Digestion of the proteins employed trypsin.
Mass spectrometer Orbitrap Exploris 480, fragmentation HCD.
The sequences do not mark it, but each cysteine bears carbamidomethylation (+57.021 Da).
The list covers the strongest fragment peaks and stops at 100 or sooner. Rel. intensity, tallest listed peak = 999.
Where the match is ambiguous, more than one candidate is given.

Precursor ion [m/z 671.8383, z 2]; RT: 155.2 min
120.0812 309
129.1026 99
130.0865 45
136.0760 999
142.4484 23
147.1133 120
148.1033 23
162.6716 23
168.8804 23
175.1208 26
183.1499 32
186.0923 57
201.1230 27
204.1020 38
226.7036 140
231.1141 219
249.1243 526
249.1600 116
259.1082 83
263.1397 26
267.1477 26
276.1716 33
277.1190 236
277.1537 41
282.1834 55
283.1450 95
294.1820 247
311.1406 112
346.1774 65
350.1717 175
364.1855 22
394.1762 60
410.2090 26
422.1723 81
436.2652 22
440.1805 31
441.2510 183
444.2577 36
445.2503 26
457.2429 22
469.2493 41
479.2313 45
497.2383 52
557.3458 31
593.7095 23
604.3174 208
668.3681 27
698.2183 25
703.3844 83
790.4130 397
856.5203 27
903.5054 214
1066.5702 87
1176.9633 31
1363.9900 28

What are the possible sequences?
EFYLSVYFFK (prob. 0.99)

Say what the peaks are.
immonium F: 120.08
y1-H2O: 129.10
y1-NH3: 130.09
immonium Y: 136.08
y1: 147.11
internal-LS: 201.12
a2: 249.12
b2-H2O: 259.11
internal-VY: 263.14
y2-H2O: 276.17
b2: 277.12
y2-NH3: 277.15
internal-FY-CO: 283.15
y2: 294.18
internal-FY: 311.14
internal-YLS-H2O: 346.18
internal-SVY: 350.17
internal-YLS: 364.19
internal-VYF: 410.21
b3-H2O: 422.17
b3: 440.18
y3: 441.25
internal-SVYF: 497.24
y4: 604.32
y5: 703.38
y6: 790.41
y7: 903.51
y8: 1066.57

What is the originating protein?
WD repeat-containing protein 75 (WDR75, Q8IWA0), residues 175 to 184.

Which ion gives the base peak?
The signal at m/z 136.0760 corresponds to immonium Y, namely the immonium ion of tyrosine.